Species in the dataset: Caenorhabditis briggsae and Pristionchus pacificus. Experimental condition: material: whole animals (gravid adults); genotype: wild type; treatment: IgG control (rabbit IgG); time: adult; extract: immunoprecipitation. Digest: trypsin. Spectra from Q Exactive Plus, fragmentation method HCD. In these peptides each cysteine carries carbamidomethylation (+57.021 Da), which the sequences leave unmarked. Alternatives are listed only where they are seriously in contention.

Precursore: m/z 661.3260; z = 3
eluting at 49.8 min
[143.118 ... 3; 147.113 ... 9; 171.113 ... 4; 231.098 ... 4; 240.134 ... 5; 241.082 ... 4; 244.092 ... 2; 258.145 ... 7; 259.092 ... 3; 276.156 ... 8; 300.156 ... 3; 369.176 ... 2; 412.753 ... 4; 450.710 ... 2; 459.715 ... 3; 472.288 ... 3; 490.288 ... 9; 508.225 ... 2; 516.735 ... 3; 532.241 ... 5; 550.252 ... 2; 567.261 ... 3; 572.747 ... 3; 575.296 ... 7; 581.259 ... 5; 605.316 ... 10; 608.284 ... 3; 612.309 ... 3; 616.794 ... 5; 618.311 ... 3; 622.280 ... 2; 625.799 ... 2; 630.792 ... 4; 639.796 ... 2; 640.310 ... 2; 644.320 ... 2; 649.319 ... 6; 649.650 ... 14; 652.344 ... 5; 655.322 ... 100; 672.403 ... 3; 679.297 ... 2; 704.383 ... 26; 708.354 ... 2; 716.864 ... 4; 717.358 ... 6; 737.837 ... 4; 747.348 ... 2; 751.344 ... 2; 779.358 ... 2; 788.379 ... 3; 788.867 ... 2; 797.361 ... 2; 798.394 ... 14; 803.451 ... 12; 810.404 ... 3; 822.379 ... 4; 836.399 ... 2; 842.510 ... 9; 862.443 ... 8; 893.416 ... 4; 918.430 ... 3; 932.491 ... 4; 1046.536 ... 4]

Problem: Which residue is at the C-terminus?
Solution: Residue: lysine (K).

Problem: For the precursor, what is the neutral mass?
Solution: The m/z less the proton mass (1.00728), all multiplied by 3, is 1980.956 Da.

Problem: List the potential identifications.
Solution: {"EEKYEKENEVVDTIEK": "99%"}

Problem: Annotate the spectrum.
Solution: 147.113 (y1+), 276.156 (y2+), 490.288 (y4+), 605.316 (y5+), 704.383 (y6+), 803.451 (y7+), 932.491 (y8+), 1046.536 (y9+), 652.344 (y11++), 716.864 (y12++), 798.394 (y13++), 862.443 (y14++), 575.296 (y14+++), 618.311 (y15+++), 259.092 (b2+), 550.252 (b4+), 679.297 (b5+), 639.796 (b10++), 797.361 (b13++), 918.430 (b15++), 258.145 (y2-H2O+), 708.354 (y12-NH3++), 241.082 (b2-H2O+), 369.176 (b3-H2O+), 532.241 (b4-H2O+), 459.715 (b7-H2O++), 516.735 (b8-H2O++), 581.259 (b9-H2O++), 630.792 (b10-H2O++), 737.837 (b12-H2O++), 231.098 (a2+), 655.322 (prec-H2O+++), 244.092 (EN internal)